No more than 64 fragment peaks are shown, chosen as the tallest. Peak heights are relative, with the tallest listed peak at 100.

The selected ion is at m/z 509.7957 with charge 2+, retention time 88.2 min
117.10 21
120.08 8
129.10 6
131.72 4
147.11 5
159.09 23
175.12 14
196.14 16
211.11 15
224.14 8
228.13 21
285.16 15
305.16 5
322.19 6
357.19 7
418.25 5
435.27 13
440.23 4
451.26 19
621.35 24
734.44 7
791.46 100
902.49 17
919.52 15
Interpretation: VQGLWLFR
Confidence: 99%
Other candidates: n/a
Formula: C50H75N13O10 | Theoretical neutral mass: 1017.5760 Da | Error: +0.8 ppm | Matched intensity: 78% | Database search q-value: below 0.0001
Peak identities:
- imm F, 120.08
- imm W, 159.09
- y1, 175.12
- b2-NH3, 211.11
- b2, 228.13
- b3, 285.16
- y2-NH3, 305.16
- y2, 322.19
- internal GLW, 357.19
- y3-NH3, 418.25
- y3, 435.27
- y4, 621.35
- y5, 734.44
- y6, 791.46
- y7-NH3, 902.49
- y7, 919.52

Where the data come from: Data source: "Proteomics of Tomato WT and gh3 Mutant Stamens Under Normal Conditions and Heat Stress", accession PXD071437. Species: Solanum lycopersicum. Sample details: strain: Micro-Tom; material: stamens from 10 mm floral buds. Protease: trypsin. The measurements were made on Q Exactive.